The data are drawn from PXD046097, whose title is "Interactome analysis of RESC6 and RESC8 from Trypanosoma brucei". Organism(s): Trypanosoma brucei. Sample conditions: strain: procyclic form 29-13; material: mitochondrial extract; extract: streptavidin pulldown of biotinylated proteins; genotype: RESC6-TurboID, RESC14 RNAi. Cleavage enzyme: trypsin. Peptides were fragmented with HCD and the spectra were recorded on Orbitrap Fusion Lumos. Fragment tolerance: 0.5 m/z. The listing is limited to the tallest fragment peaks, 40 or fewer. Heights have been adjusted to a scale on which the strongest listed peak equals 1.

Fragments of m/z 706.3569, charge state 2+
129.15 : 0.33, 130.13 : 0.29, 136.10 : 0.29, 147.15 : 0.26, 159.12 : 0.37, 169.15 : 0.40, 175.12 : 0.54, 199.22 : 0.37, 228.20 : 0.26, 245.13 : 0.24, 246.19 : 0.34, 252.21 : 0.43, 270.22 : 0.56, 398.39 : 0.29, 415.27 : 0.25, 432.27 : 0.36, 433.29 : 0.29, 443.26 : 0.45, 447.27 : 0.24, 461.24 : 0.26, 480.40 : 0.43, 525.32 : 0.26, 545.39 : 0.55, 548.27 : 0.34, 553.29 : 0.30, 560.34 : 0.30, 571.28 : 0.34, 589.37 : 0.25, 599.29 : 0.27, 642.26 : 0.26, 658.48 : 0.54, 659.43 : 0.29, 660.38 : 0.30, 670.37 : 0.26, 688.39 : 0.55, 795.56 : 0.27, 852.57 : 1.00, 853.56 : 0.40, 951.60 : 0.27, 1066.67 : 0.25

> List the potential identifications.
{"ESEDVGHLLAWR": "high, 99%"}

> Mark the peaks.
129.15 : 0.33 ?, 130.13 : 0.29 ?, 136.10 : 0.29 ?, 147.15 : 0.26 ?, 159.12 : 0.37 imm. W, 169.15 : 0.40 ?, 175.12 : 0.54 y1, 199.22 : 0.37 b2-18, 228.20 : 0.26 ?, 245.13 : 0.24 ?, 246.19 : 0.34 ?, 252.21 : 0.43 ?, 270.22 : 0.56 ?, 398.39 : 0.29 y6^2, 415.27 : 0.25 y3-17, 432.27 : 0.36 y3, 433.29 : 0.29 ?, 443.26 : 0.45 b4-18, 447.27 : 0.24 ?, 461.24 : 0.26 b4, 480.40 : 0.43 ?, 525.32 : 0.26 ?, 545.39 : 0.55 y4, 548.27 : 0.34 ?, 553.29 : 0.30 ?, 560.34 : 0.30 b5, 571.28 : 0.34 ?, 589.37 : 0.25 y10-18^2 or a6, 599.29 : 0.27 b6-18, 642.26 : 0.26 ?, 658.48 : 0.54 y5, 659.43 : 0.29 y5 isotope, 660.38 : 0.30 ?, 670.37 : 0.26 ?, 688.39 : 0.55 ?, 795.56 : 0.27 y6, 852.57 : 1.00 y7, 853.56 : 0.40 y7 isotope, 951.60 : 0.27 y8, 1066.67 : 0.25 y9

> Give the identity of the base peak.
The ion at m/z 852.57 is y7, corresponding to the last 7 residues (GHLLAWR), charge 1+.

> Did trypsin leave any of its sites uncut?
Missed cleavages: none.

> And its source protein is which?
Uncharacterized protein (Tb11.01.6710, Q381S8), residues 198 to 209.